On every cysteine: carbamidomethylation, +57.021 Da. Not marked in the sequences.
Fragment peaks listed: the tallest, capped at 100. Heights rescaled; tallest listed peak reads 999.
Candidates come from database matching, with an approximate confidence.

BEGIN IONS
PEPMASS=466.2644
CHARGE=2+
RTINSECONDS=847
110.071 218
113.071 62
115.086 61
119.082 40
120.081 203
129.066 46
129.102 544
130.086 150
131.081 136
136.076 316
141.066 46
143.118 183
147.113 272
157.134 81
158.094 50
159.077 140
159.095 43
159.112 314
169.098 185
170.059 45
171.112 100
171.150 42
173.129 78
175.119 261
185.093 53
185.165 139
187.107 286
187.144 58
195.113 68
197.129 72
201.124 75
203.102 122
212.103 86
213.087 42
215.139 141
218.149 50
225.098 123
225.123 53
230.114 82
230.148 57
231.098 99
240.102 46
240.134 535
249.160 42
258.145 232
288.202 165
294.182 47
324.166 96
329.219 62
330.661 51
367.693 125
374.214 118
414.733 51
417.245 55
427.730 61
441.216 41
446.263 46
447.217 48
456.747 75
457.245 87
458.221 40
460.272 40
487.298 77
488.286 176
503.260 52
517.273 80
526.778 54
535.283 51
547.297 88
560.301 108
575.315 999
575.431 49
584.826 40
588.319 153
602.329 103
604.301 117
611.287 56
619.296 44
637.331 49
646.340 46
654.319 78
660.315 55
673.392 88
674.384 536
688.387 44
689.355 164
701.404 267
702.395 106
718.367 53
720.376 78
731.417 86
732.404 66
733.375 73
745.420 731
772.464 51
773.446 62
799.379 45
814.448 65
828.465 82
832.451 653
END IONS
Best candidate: VSAVSAELR
Confidence: 0.99
Modified residues: none
Chemical formula: C39H70N12O14
Theoretical neutral mass: 930.5134 Da
Precursor error: +0.9 ppm
Bonds covered: 8 of 8
Observed mass: 930.514 Da
Stretches of unproven order: none
Fragment assignments:
mz,ion
175.119,y1
288.202,y2
417.245,y3
488.286,y4
575.315,y5
674.384,y6
745.420,y7
832.451,y8
187.107,b2
258.145,b3
158.094,y1-NH3
814.448,y8-H2O
169.098,b2-H2O
240.134,b3-H2O
159.112,a2
230.148,a3
131.081,int(SA-CO)
141.066,int(SA-H2O)
143.118,int(AV-CO)
159.077,int(SA)
171.112,int(AV)

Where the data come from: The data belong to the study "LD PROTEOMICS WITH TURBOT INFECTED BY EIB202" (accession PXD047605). Sample organism: Scophthalmus maximus. Proteolytic enzyme: trypsin. Mass spectrometer: Q Exactive HF. Fragmentation method: HCD.